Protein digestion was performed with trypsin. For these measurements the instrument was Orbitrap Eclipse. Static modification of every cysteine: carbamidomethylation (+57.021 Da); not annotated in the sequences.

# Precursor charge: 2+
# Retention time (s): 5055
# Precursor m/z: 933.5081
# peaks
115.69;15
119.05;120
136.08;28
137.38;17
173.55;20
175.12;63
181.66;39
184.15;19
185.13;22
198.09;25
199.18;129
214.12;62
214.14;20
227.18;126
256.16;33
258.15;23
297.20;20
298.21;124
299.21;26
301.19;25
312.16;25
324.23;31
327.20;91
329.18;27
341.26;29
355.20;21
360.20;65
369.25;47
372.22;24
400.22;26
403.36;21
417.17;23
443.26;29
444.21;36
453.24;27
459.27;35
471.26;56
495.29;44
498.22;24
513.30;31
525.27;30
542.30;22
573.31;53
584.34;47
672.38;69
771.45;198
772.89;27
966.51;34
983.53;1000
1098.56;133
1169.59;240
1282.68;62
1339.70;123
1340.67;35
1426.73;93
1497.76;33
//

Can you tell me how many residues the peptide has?
Its length is 19 residues.

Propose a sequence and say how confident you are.
- LIAAASGIADPDVVNVGQR (99%)

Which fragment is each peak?
* 175.12 = y1 +R
* 360.20 = y3 +GQ
* 459.27 = y4 +V
* 573.31 = y5 +N
* 672.38 = y6 +V
* 771.45 = y7 +V
* 983.53 = y9 +PD
* 1098.56 = y10 +D
* 1169.59 = y11 +A
* 1282.68 = y12 +I
* 1339.70 = y13 +G
* 1426.73 = y14 +S
* 1497.76 = y15 +A
* 227.18 = b2 +LI
* 298.21 = b3 +A
* 369.25 = b4 +A
* 584.34 = b7 +ASG
* 966.51 = y9-NH3
* 199.18 = a2
* 341.26 = a4
* 185.13 = internal IA
* 214.12 = internal VN
* 256.16 = internal IAA
* 258.15 = internal SGI
* 312.16 = internal PDV
* 327.20 = internal IAAA
* 329.18 = internal ASGI
* 525.27 = internal PDVVN

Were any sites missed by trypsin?
Missed sites: 0.